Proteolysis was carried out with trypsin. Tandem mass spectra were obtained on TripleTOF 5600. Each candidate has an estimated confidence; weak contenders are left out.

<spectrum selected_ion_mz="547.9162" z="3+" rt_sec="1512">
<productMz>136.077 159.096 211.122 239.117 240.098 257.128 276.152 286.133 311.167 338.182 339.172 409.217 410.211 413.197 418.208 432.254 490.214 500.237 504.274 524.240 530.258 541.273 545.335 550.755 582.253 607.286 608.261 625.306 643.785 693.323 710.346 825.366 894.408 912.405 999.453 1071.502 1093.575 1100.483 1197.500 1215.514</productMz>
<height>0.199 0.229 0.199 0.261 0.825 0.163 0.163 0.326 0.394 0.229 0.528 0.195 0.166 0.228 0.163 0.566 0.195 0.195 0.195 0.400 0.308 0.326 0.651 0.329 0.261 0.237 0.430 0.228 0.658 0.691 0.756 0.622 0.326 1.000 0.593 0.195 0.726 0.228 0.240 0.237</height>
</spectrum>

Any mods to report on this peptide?
No modification to report.

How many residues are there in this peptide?
It contains 14 residues.

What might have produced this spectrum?
QQVADTSSDYDREK
Confidence: 99%

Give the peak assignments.
* 912.41 = y7
* 240.10 = b2-NH3
* 710.35 = y5
* 693.32 = y12²⁺
* 643.79 = y11²⁺
* 825.37 = y6
* 999.45 = y8
* 432.25 = y3
* 339.17 = b3-NH3
* 608.26 = y10²⁺
* 524.24 = b5-H2O
* 550.76 = y9²⁺
* 894.41 = y7-H2O
* 530.26 = y4-NH3
* 239.12 = b2-H2O
* 1197.50 = y10-H2O
* 1215.51 = y10
* 338.18 = b3-H2O
* 413.20 = y6²⁺
* 625.31 = b6-H2O
* 1100.48 = y9
* 136.08 = immonium Y
* 409.22 = b4-H2O
* 410.21 = b4-NH3
* 257.13 = b2
* 276.15 = y2

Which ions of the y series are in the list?
y2, y3, y5, y6, y7, y8, y9, y10, y11 and y12.

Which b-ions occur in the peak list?
b2.

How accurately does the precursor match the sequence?
The error is -0.6 ppm relative to the theoretical m/z of 547.9165.

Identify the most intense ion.
The ion y7 gives the peak at m/z 912.405; it corresponds to the last 7 residues (SDYDREK), charge 1+.